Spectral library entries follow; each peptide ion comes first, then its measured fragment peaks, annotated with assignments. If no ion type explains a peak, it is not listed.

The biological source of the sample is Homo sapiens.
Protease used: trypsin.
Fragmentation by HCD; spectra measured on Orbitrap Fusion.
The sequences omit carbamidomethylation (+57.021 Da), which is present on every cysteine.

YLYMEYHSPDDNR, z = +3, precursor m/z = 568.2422
> (136.0756,9999) imm. Y
> (225.0981,460) int. HS
> (249.1598,6069) a2
> (267.1163,1730) int. YM-CO
> (272.1356,369) y2-NH3
> (277.1535,1858) b2
> (289.1613,4348) y2
> (295.1100,1013) int. YM
> (404.1882,1100) y3
> (411.6752,853) y7-H2O(2+)
> (420.6820,419) y7(2+)
> (424.1548,965) int. YME
> (616.2672,4619) y5
> (632.2592,1116) y10(2+)
> (685.2910,328) y6-H2O
> (703.3033,6044) y6
> (713.7821,1620) y11(2+)
> (840.3595,3442) y7
> (1003.4346,1871) y8
> (1132.4733,1781) y9
Confidence in the match: high

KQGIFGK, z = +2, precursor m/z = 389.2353
> (120.0806,4324) imm. F
> (129.1022,9999) y1-H2O
> (130.0862,6533) y1-NH3
> (147.1129,9488) y1
> (158.0919,654) int. QG-CO
> (186.0882,807) int. QG
> (186.1231,741) y2-H2O
> (187.1075,1425) y2-NH3
> (204.1337,4122) y2
> (240.1330,953) b2-NH3
> (257.1593,792) b2
> (351.2009,5887) y3
> (521.3093,2595) y5
> (632.3337,2206) y6-NH3
> (649.3619,1047) y6
Confidence in the match: high

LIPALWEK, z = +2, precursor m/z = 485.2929
> (129.1016,606) y1-H2O
> (141.1021,975) int. PA-CO
> (147.1125,835) y1
> (159.0908,755) imm. W
> (169.0970,2827) int. PA
> (199.1805,8647) a2
> (276.1555,1104) y2
> (282.1805,3628) int. IPA
> (372.2075,5087) y6(2+)
> (462.2312,5024) y3
> (575.3195,5151) y4
> (597.3057,2109) int. PALWE
> (646.3582,6562) y5
> (743.4097,9999) y6
Confidence in the match: high

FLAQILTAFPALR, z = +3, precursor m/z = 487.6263
> (120.0808,6191) imm. F
> (141.1021,263) int. PA-CO
> (145.0970,118) int. TA-CO
> (158.0921,265) y1-NH3
> (169.0968,592) int. PA
> (173.0916,223) int. TA
> (175.1190,1534) y1
> (185.1283,183) int. LA
> (200.1029,1199) int. AQ
> (228.6500,1482) y4(2+)
> (233.1646,2170) a2
> (261.1598,1529) b2
> (271.1761,514) y2-NH3
> (282.1811,465) int. PAL
> (288.2034,471) y2
> (302.1849,114) y5(2+)
> (313.1870,1214) int. LAQ
> (332.1966,634) b3
> (359.2400,1269) y3
> (426.2690,280) int. LAQI
> (432.2618,269) a4
> (439.2654,1511) y4-NH3
> (456.2927,9999) y4
> (460.2552,1621) b4
> (545.3428,517) a5
> (556.3117,373) b5-NH3
> (573.3423,1316) b5
> (586.3373,323) y5-NH3
> (603.3621,3000) y5
> (657.3687,106) y6-NH3
> (674.3981,2759) y6
> (686.4235,184) b6
> (769.4594,326) b7-H2O
> (775.4453,4448) y7
> (787.4713,101) b7
> (870.5191,810) y8-H2O
> (888.5295,850) y8
> (983.5958,525) y9-H2O
> (1001.6119,327) y9
Confidence in the match: high